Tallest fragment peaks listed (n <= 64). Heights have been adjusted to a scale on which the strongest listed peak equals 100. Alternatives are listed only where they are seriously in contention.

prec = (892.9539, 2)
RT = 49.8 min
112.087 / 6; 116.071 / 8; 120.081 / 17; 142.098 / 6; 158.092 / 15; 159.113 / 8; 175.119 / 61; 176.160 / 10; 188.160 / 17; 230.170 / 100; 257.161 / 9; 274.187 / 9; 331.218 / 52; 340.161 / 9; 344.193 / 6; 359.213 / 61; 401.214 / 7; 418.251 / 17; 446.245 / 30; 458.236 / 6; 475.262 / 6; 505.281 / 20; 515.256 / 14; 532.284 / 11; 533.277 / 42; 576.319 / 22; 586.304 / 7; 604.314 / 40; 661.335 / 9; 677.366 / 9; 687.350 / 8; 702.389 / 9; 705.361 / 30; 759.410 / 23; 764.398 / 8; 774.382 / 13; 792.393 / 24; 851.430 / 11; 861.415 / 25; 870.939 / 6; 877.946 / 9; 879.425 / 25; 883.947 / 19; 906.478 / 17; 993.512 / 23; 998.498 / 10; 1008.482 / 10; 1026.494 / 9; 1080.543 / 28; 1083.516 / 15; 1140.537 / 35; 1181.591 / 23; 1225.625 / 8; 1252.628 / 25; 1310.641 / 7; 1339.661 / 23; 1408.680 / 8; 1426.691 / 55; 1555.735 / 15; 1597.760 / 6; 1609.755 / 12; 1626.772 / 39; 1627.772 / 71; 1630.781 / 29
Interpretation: [TMT6plex]-Q[Deamidated]SSATSSFGGLGGGSVR (99%)
PTMs: a TMT 6/10/11-plex tag on the N-terminus and deamidation on Q1
Error: +1.6 ppm
Intensity explained: 79%
Residues whose order the peaks leave open: G13-S15
Assignments: 230.17 (cleaved tag); 175.12 (y1); 359.21 (b1); 1426.69 (y16); 331.22 (a1); 533.28 (b3); 604.31 (b4); 1140.54 (b10); 705.36 (b5); 446.25 (b2); 1080.54 (y12); 1252.63 (y14); 879.43 (b7); 861.42 (b7-H2O); 792.39 (b6); 759.41 (y9); 1339.66 (y15); 1181.59 (y13); 993.51 (y11); 576.32 (a4); 505.28 (a3); 883.95 (precursor-H2O^2); 120.08 (F immonium); 418.25 (a2); 906.48 (y10); 1083.52 (b9); 158.09 (y1-NH3); 774.38 (b6-H2O); 532.28 (y6); 851.43 (a7); 998.50 (a8); 1008.48 (b8-H2O); 1026.49 (b8); 677.37 (a5); 257.16 (y2-NH3); 702.39 (y8); 274.19 (y2); 687.35 (b5-H2O); 764.40 (a6); 1408.68 (y16-H2O); 401.21 (y4-NH3); 1310.64 (b12); 586.30 (b4-H2O); 112.09 (R-NH3 immonium); 475.26 (y5); 344.19 (y3-NH3); 458.24 (y5-NH3)

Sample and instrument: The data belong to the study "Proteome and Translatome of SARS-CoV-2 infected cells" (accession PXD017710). Sample source (organism): Homo sapiens. Experimental condition: run type: fraction series; material: cells; fraction: 4. Protease used: trypsin. The peptide ions were fragmented by HCD; the mass spectrometer was Q Exactive HF.